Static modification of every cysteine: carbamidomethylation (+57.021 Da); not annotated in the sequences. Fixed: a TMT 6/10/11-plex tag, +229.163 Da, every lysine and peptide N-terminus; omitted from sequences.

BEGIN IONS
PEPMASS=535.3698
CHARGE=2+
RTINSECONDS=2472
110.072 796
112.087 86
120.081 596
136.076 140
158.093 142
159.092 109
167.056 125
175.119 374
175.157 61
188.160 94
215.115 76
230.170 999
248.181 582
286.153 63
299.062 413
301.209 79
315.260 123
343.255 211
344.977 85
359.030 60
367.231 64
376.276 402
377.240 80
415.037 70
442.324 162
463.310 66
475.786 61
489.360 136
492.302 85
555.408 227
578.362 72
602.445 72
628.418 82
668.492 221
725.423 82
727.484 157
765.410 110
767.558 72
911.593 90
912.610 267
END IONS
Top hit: IVVLLQR, 55%
Assignments:
mz,ion
175.119,y1
628.418,y5
727.484,y6
343.255,b1
442.324,b2
767.558,b5
158.093,y1-NH3
286.153,y2-NH3
315.260,a1
112.087,imm. R-NH3
230.170,tag ion

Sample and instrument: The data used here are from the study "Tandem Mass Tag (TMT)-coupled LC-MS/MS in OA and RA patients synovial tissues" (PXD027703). Source species: Homo sapiens. Enzyme: trypsin. Acquisition: HCD on Q Exactive.